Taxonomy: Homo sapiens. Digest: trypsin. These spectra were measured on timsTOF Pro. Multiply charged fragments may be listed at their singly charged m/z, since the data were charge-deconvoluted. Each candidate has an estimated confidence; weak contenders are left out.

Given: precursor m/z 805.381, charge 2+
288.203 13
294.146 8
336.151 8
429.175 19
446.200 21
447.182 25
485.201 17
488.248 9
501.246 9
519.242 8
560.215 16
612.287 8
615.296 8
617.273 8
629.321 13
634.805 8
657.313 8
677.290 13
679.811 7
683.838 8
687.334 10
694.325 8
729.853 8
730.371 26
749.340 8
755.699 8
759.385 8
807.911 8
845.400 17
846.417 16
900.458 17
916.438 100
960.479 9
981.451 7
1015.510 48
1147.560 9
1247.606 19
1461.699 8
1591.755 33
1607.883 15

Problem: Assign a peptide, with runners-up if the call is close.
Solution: QSFTMVADTPEN(deam)LR, probability 0.98

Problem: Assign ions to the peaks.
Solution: 288.20 = y2 | 446.20 = b4-H2O | 447.18 = b4-NH3 | 615.30 = y11-H2O²⁺ | 629.32 = y5 | 677.29 = b6-NH3 | 694.33 = b6 | 730.37 = y6 | 845.40 = y7 | 916.44 = y8 | 981.45 = b9 | 1015.51 = y9 | 1247.61 = y11

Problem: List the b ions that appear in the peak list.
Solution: b6 and b9.